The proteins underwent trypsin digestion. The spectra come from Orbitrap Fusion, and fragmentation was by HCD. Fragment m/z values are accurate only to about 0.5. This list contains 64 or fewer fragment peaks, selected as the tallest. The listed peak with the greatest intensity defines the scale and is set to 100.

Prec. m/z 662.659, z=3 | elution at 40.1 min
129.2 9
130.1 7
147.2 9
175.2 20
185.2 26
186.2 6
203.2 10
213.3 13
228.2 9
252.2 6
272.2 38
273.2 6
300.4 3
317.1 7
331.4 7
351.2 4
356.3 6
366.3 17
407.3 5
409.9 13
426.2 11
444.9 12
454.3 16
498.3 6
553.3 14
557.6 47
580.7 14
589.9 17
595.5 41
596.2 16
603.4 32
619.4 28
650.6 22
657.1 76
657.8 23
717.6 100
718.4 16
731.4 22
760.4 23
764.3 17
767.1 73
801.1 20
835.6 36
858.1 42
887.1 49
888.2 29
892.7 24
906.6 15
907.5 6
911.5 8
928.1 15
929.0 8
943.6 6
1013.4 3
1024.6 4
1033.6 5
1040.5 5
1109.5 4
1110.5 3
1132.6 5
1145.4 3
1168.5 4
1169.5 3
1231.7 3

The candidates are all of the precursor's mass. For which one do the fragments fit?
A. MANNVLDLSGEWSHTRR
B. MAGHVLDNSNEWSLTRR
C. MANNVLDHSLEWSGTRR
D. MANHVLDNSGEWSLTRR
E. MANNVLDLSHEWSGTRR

Chosen: D (MANHVLDNSGEWSLTRR). Matches (b and y ions) = 8 for A, 10 for B, 8 for C, 16 for D and 8 for E.

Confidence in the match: 0.99
Fragment assignments: 175.2 -> y1, 185.2 -> b2-H2O, 203.2 -> b2, 317.1 -> b3, 331.4 -> y2, 409.9 -> y6^2, 426.2 -> a4, 454.3 -> b4, 553.3 -> b5, 557.6 -> y14^3, 595.5 -> y15^3, 603.4 -> y10^2, 619.4 -> y16^3, 657.1 -> p-H2O^3, 717.6 -> y12^2, 764.3 -> b7-NH3, 767.1 -> y13^2, 835.6 -> y14^2, 892.7 -> y15^2, 906.6 -> b16^2, 928.1 -> y16^2, 1168.5 -> b11, 1169.5 -> b11+i